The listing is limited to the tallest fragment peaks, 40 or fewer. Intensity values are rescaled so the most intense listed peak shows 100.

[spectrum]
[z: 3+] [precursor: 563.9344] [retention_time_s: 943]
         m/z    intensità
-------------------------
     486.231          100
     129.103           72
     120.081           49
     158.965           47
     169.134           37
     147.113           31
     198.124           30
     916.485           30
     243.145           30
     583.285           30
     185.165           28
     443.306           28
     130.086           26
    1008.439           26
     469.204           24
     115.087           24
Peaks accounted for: y1+ at 147.11; y9+ at 1008.44; b2+ at 243.15; b4+ at 486.23; b5+ at 583.29; y1-H2O+ at 129.10; y1-NH3+ at 130.09; b4-NH3+ at 469.20
Peptide matches:
1) (cam)-GKENPVTGNTC(cam)DNVK [40%]
2) other [60%]

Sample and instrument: Digested with trypsin. The instrument was Q Exactive.